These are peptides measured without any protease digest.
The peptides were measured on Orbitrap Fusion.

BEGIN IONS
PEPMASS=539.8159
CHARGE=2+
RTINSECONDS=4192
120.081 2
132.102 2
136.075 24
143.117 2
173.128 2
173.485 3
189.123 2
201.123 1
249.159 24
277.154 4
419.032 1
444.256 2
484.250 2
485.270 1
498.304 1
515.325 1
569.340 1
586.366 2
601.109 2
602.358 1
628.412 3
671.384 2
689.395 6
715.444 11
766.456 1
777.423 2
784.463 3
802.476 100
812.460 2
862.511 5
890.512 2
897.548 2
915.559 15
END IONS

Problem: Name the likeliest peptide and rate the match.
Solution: YLSSLRGIGL
Est. probability: 0.99
Competing matches: nothing close

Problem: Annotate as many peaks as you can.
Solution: 802.476 y(8); 136.075 Imm-Y; 249.159 a(2); 915.559 y(9); 715.444 y(7); 862.511 a(8); 277.154 b(2); 628.412 y(6); 784.463 y(8)-H2O; 173.128 int(LS-CO); 444.256 int(SSLR); 897.548 y(9)-H2O; 890.512 b(8); 777.423 b(7); 189.123 y(2); 132.102 y(1); 515.325 y(5); 498.304 y(5)-NH3; 201.123 int(LS)